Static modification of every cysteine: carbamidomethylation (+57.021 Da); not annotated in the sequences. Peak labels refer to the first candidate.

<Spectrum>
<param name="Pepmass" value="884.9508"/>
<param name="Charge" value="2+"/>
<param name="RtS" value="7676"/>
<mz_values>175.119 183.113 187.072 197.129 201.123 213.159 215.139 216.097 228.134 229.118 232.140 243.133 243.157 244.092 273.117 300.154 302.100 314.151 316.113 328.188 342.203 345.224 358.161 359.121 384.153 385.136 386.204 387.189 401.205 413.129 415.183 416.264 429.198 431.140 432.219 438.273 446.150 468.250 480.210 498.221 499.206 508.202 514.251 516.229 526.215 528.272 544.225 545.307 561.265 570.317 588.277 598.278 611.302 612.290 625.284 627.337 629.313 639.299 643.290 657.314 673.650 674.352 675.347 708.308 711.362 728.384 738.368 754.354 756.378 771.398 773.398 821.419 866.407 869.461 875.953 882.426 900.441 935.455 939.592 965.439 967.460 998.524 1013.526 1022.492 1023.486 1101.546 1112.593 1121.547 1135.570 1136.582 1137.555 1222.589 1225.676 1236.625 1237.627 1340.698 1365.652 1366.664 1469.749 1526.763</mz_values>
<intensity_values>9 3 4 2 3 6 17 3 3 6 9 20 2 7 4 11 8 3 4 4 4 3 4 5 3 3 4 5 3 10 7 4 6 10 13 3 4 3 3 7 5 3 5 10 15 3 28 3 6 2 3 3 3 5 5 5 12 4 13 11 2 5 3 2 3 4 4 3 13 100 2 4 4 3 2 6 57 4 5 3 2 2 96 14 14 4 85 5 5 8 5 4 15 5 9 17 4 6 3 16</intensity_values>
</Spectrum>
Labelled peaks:
  175.119 y1+
  432.219 y4+
  561.265 y5+
  674.352 y6+
  771.398 y7+
  900.441 y8+
  1013.526 y9+
  1112.593 y10+
  1225.676 y11+
  1340.698 y12+
  1469.749 y13+
  1526.763 y14+
  243.133 b2+
  300.154 b3+
  429.198 b4+
  544.225 b5+
  657.314 b6+
  756.378 b7+
  869.461 b8+
  882.426 y8-H2O+
  526.215 b5-H2O+
  639.299 b6-H2O+
  738.368 b7-H2O+
  215.139 a2+
  401.205 a4+
  516.229 a5+
  629.313 a6+
  728.384 a7+
  875.953 precursor-H2O++
  187.072 int(EG)
  201.123 int(DI-CO)
  213.159 int(IV)
  229.118 int(DI)
  302.100 int(GED)
  316.113 int(EGE)
  328.188 int(DIV)
  342.203 int(VLE)
  358.161 int(EDI)
  415.183 int(GEDI)
  431.140 int(EGED)
First choice: IEGEDIVLEPIEGAER
Estimated confidence: 0.99
Elemental formula: C76H125N19O29
Theoretical neutral mass: 1767.8891 Da
Precursor mass error: -1.1 ppm
Backbone bonds with an ion: 12 of 15
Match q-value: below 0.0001
Protein: Probable septum site-determining protein MinC (minC, O67034)

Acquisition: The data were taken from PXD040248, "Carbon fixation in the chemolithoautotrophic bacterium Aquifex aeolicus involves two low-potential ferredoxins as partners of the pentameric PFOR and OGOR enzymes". Source species: Aquifex aeolicus. Recorded for this sample: strain: VF5; material: cells; medium: SME mineral medium with thiosulfate under H2/CO2; time: late exponential phase; extract: total protein extract (5% SDS), S-Trap digestion. Protein digestion was performed with trypsin. Data were collected with HCD fragmentation on Q Exactive.